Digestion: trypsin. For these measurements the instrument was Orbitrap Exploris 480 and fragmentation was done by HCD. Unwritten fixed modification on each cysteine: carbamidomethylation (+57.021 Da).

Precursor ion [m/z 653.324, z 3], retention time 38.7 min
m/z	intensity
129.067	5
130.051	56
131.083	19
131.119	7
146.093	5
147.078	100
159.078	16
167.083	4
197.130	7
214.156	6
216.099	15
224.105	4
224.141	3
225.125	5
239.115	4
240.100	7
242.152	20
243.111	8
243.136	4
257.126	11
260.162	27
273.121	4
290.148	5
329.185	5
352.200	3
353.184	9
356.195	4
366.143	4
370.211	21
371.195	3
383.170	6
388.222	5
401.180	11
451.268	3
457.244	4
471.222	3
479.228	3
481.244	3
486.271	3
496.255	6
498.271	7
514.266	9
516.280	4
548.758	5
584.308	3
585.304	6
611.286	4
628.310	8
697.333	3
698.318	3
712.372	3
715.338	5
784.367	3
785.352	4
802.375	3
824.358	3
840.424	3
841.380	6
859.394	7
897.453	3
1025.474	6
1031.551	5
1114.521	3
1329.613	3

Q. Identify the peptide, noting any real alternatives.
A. SAGGQLNSSGPSASQLQQLQ (confidence 99%)

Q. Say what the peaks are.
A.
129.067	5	y1-18
130.051	56	y1-17
131.083	19	a2
131.119	7	n/a
146.093	5	n/a
147.078	100	y1
159.078	16	b2
167.083	4	n/a
197.130	7	n/a
214.156	6	n/a
216.099	15	b3
224.105	4	n/a
224.141	3	n/a
225.125	5	n/a
239.115	4	n/a
240.100	7	n/a
242.152	20	y2-18
243.111	8	internal-GGQ
243.136	4	y2-17
257.126	11	internal-QQ
260.162	27	y2
273.121	4	b4
290.148	5	n/a
329.185	5	internal-SQL
352.200	3	n/a
353.184	9	n/a
356.195	4	internal-QLN
366.143	4	n/a
370.211	21	y3-18
371.195	3	y3-17
383.170	6	b5-18
388.222	5	y3
401.180	11	b5
451.268	3	n/a
457.244	4	internal-SQLQ
471.222	3	internal-PSASQ
479.228	3	n/a
481.244	3	n/a
486.271	3	a6
496.255	6	b6-18
498.271	7	y4-18
514.266	9	b6
516.280	4	y4
548.758	5	n/a
584.308	3	internal-PSASQL
585.304	6	n/a
611.286	4	b7-17
628.310	8	b7
697.333	3	b8-18
698.318	3	b8-17
712.372	3	n/a
715.338	5	b8
784.367	3	b9-18
785.352	4	b9-17
802.375	3	b9
824.358	3	n/a
840.424	3	n/a
841.380	6	b10-18
859.394	7	b10
897.453	3	n/a
1025.474	6	b12-18
1031.551	5	n/a
1114.521	3	b13
1329.613	3	b15

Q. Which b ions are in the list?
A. b2, b3, b4, b5, b6, b7, b8, b9, b10, b13 and b15.

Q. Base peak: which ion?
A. Ion: y1. m/z: 147.078. Corresponds to the last residue (Q), charge 1+.

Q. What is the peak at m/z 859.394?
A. Identity of m/z 859.394: b10 - the first 10 residues (SAGGQLNSSG), charge 1+.